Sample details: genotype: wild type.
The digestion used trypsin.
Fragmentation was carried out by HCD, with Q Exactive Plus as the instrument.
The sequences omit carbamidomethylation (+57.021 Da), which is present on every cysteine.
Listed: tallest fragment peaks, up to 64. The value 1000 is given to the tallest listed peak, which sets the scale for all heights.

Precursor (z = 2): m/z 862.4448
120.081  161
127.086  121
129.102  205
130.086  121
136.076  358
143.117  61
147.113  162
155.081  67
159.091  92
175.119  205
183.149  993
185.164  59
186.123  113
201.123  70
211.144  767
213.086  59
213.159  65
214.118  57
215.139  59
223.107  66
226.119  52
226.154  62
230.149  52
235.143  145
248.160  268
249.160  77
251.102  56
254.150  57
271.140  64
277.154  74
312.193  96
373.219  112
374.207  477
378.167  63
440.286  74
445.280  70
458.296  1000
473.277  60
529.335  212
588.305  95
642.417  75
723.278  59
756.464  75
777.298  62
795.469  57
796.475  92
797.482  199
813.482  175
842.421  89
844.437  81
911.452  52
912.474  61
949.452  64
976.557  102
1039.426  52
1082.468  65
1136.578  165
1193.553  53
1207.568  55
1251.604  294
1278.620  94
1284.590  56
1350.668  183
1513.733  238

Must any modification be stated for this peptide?
No, there is none to report.

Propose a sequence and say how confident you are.
  PIYVDCYGNLAPLTK - very strong

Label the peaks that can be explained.
y1-18 129.10 | y1-17 130.09 | imm. Y 136.08 | y1 147.11 | a2 183.15 | b2 211.14 | int(LT) 215.14 | y2-18 230.15 | y2 248.16 | int(IY-28) 249.16 | int(IY) 277.15 | int(PLT) 312.19 | b3 374.21 | int(YVD) 378.17 | y4-18 440.29 | a4 445.28 | y4 458.30 | b4 473.28 | y5 529.34 | b5 588.31 | y6 642.42 | y7 756.46 | y8-18 795.47 | y8 813.48 | y9 976.56 | b9 1082.47 | y10 1136.58 | y11 1251.60 | y12 1350.67 | y13 1513.73

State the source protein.
Ankyrin-3 (Ank3, G5E8K5), residues 1365 to 1379.